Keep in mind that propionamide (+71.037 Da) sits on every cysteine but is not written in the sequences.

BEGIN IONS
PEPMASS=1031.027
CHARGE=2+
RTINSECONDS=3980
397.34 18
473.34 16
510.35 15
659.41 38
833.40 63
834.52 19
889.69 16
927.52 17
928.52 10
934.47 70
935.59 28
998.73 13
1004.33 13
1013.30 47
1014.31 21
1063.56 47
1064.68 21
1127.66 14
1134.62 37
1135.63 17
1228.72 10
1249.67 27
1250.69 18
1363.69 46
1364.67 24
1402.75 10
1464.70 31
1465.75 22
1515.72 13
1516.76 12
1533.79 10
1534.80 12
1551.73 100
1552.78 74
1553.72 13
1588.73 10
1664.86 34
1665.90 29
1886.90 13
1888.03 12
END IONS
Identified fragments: 397.34: b4; 473.34: y4; 510.35: b5; 659.41: y5; 833.40: y6; 834.52: y6 M+1; 889.69: y15 2+; 927.52: b9; 928.52: b9 M+1; 934.47: y7; 935.59: y7 M+1; 998.73: b10; 1063.56: y8; 1064.68: y8 M+1; 1127.66: b11; 1134.62: y9; 1135.63: y9 M+1; 1228.72: b12; 1249.67: y10; 1250.69: y10 M+1; 1363.69: y11; 1364.67: y11 M+1; 1402.75: b13; 1464.70: y12; 1465.75: y12 M+1; 1533.79: y13-H2O; 1534.80: y13-NH3; 1551.73: y13; 1552.78: y13 M+1; 1588.73: b14; 1664.86: y14; 1665.90: y14 M+1; 1886.90: b17; 1888.03: b17 M+1
Candidates:
* IGIIISTNDAETCWNALR	0.99
Monoisotopic mass: 2060.0361 Da
Bonds covered: 13 of 17
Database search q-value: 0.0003

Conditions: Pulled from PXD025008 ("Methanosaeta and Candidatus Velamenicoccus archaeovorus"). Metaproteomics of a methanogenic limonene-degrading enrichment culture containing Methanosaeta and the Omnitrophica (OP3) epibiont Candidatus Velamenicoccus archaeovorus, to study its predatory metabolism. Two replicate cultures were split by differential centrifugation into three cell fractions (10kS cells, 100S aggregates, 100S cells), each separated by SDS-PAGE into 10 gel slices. Conditions of this sample: run type: fraction series; organism: Methanosaeta and Candidatus Velamenicoccus archaeovorus (enrichment culture); material: cells; medium: methanogenic medium with limonene as carbon source; extract: 10 000 S pellet (10kS cells); fraction: gel slice 10. Protease for the digest: trypsin. MS/MS on LTQ Orbitrap Velos, fragmentation by CID. MS2 resolution: low (0.5 m/z tolerance).